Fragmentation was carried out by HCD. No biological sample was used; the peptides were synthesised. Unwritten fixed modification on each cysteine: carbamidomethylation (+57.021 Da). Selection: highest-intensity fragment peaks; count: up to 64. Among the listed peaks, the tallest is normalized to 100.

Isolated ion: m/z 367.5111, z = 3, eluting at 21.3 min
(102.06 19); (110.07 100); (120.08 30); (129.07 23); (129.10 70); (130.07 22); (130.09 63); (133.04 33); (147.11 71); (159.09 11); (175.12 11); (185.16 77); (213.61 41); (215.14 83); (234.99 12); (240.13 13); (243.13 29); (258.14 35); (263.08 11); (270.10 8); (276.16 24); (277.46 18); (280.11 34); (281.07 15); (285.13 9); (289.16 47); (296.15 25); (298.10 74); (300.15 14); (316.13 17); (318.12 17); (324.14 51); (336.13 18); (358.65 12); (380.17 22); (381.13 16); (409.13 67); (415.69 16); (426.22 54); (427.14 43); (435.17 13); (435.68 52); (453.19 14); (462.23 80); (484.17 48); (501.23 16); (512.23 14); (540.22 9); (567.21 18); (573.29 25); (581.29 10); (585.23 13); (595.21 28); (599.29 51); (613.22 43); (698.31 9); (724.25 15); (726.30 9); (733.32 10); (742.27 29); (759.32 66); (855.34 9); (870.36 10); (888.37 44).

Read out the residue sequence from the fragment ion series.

The neutral mass of the precursor (m/z 367.5111, 3+) is 1099.511 Da.

The y ions, taken from the C-terminus, build up from water plus a proton (19.018):
y1 147.11: +128.09 = K
y2 276.16: +129.05 = E
y3 462.23: +186.07 = W
y4 599.29: +137.06 = H
y5 759.32: +160.03 = C(+57.02)
y6 888.37: +129.05 = E
From the last y ion to the whole peptide (MH+): 212.15 = a mass that would fit L/I + V

Partial sequence: (212.15 Da)ECHWEK.

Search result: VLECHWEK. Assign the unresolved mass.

VL accounts for the 212.15 gap (calc. 212.152).
Calculated mass 1099.512 Da; observed 1099.511 Da.

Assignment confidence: 99%
Annotation: {"y1": 147.11, "y2": 276.16, "y3": 462.23, "y4": 599.29, "y4^2+": 300.15, "y5": 759.32, "y5^2+": 380.17, "y6": 888.37, "y7^2+": 501.23, "y1-H2O": 129.10, "y1-NH3": 130.09, "y2-H2O": 258.14, "y2-NH3^2+": 130.07, "y4-H2O": 581.29, "y6-H2O": 870.36, "y6-H2O^2+": 435.68, "a2": 185.16, "int ECH-H2O": 409.13, "int ECH": 427.14, "int HWE": 453.19, "int CHW": 484.17, "int LECH": 540.22, "int ECHW": 613.22, "E immonium": 102.06, "H immonium": 110.07, "C(cam) immonium": 133.04, "W immonium": 159.09}